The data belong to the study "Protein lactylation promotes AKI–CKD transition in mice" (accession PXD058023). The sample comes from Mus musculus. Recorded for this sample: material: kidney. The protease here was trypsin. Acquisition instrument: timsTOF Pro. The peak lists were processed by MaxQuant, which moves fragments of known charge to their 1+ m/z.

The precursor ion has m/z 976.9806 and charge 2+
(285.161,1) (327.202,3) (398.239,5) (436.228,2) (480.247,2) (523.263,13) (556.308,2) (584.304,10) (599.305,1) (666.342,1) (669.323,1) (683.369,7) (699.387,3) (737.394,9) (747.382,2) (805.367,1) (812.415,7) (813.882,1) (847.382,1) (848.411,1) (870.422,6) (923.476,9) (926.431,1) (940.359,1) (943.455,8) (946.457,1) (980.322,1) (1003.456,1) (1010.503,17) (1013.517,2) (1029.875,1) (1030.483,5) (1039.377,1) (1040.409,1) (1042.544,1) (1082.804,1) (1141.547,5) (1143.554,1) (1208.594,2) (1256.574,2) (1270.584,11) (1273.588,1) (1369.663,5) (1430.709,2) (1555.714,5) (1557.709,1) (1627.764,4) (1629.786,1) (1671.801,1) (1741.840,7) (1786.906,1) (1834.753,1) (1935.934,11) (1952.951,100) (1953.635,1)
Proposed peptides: {"NVLAGEVEMSWK[hydroxyisobutyryl]SFNR": 0.90}
Mods: hydroxyisobutyrylation on K12
Calculated monoisotopic mass: 1951.9462 Da
Mass error: +0.2 ppm
Explained intensity: 80%
Bond coverage: 11 of 15
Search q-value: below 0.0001
Residues the ladder does not order: N1-V2, G5-E6, F14-R16
Assigned peaks:
(285.161,1)[?] (327.202,3)[b3] (398.239,5)[b4] (436.228,2)[y3] (480.247,2)[?] (523.263,13)[y4] (556.308,2)[a6] (584.304,10)[b6] (599.305,1)[?] (666.342,1)[b7-NH3] (669.323,1)[?] (683.369,7)[b7] (699.387,3)[?] (737.394,9)[y5] (747.382,2)[?] (805.367,1)[y13-NH3++] (812.415,7)[b8] (813.882,1)[y13++] (847.382,1)[?] (848.411,1)[?] (870.422,6)[y14++] (923.476,9)[y6] (926.431,1)[b9-NH3] (940.359,1)[?] (943.455,8)[b9] (946.457,1)[?] (980.322,1)[?] (1003.456,1)[?] (1010.503,17)[y7] (1013.517,2)[?] (1029.875,1)[?] (1030.483,5)[b10] (1039.377,1)[?] (1040.409,1)[?] (1042.544,1)[?] (1082.804,1)[?] (1141.547,5)[y8] (1143.554,1)[?] (1208.594,2)[?] (1256.574,2)[?] (1270.584,11)[y9] (1273.588,1)[?] (1369.663,5)[y10] (1430.709,2)[b12] (1555.714,5)[y12] (1557.709,1)[?] (1627.764,4)[?] (1629.786,1)[?] (1671.801,1)[?] (1741.840,7)[?] (1786.906,1)[?] (1834.753,1)[?] (1935.934,11)[?] (1952.951,100)[p] (1953.635,1)[?]